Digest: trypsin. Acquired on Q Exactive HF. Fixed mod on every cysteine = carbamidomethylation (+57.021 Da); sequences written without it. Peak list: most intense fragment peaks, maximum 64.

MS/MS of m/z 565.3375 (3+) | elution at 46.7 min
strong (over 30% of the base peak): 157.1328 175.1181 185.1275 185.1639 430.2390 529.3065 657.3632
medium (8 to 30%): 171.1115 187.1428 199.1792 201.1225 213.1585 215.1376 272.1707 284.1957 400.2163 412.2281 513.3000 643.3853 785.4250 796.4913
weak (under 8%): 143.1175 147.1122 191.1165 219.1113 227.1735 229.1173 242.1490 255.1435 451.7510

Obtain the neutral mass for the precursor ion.
Subtract 1.00728 from the m/z and multiply the result by 3: 1692.991 Da.

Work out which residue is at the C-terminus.
R, arginine.

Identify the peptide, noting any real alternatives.
1. IAVLKDGVLQQVGTPR - 99%

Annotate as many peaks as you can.
y1+ +R 175.1181
y2+ +P 272.1707
y4+ +GT 430.2390
y5+ +V 529.3065
y6+ +Q 657.3632
y7+ +Q 785.4250
b2+ +IA 185.1275
b3+ +V 284.1957
b8+ 796.4913
y2-NH3+ 255.1435
y4-H2O+ 412.2281
a2+ 157.1328
int(AV-CO) 143.1175
int(AV) 171.1115
int(VL-CO) 185.1639
int(VL) 213.1585
int(LQ) 242.1490
int(KDGV) 400.2163

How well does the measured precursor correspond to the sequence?
The calculated value is m/z 565.3368, and the resulting error is +1.2 ppm.